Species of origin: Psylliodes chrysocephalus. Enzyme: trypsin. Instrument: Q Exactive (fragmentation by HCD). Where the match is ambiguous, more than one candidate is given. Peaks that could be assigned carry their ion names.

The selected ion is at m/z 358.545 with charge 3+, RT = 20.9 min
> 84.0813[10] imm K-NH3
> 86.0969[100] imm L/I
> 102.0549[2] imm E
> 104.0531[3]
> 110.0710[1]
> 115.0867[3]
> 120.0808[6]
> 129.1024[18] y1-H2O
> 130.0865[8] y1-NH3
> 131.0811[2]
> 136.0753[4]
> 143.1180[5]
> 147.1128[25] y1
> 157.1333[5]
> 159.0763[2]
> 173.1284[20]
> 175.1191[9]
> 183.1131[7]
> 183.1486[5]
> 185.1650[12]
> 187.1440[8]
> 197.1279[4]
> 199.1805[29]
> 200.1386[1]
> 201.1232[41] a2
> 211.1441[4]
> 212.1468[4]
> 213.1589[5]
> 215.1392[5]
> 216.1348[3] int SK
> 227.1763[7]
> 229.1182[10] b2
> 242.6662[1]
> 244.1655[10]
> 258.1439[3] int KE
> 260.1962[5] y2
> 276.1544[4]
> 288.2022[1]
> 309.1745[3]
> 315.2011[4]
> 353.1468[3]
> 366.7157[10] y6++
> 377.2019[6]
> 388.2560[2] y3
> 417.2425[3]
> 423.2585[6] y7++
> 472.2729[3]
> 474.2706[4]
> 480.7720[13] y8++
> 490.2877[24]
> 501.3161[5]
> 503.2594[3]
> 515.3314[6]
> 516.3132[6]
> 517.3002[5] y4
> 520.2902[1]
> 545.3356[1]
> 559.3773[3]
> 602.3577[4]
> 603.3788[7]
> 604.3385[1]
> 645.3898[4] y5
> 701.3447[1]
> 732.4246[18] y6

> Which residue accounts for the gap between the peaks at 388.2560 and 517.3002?
Here the gap is 129.0442, a match for glutamate (E) with its residue mass of 129.0426.

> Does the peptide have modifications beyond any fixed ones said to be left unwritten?
The answer is no.

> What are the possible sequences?
LDISKEQLK
Match probability: 99%

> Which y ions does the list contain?
y1, y2, y3, y4, y5, y6, y7 and y8.